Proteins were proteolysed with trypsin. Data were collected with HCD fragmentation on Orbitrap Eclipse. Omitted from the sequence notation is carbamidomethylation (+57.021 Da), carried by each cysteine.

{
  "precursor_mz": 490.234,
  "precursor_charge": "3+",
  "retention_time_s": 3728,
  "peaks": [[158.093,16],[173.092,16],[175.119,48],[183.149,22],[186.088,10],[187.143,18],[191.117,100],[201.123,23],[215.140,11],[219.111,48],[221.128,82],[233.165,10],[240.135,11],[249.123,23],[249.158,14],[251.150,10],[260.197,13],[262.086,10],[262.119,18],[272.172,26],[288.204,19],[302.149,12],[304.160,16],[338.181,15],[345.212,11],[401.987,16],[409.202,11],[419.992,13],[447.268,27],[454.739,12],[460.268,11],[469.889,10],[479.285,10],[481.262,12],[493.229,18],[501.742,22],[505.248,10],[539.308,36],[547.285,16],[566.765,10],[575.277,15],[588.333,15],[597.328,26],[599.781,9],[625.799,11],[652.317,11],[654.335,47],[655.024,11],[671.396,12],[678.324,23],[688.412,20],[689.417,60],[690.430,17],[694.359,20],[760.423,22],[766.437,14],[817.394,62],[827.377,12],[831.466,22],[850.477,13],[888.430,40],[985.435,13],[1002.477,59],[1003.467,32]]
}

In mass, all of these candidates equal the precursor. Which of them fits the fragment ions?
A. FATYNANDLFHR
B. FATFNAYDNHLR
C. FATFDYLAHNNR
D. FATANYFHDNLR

Choice B, FATFNAYDNHLR. b and y ions matched: 4 for A, 13 for B, 6 for C and 7 for D.

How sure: very strong
Peak identities:
175.119 y1
288.204 y2
539.308 y4
654.335 y5
817.394 y6
409.202 y6++
888.430 y7
1002.477 y8
501.742 y8++
575.277 y9++
625.799 y10++
219.111 b2
652.317 b6
158.093 y1-NH3
985.435 y8-NH3
493.229 y8-NH3++
566.765 y9-NH3++
302.149 b3-H2O
191.117 a2
173.092 internal-AT
186.088 internal-NA
221.128 internal-TF-CO
249.123 internal-TF
251.150 internal-HL
262.119 internal-FN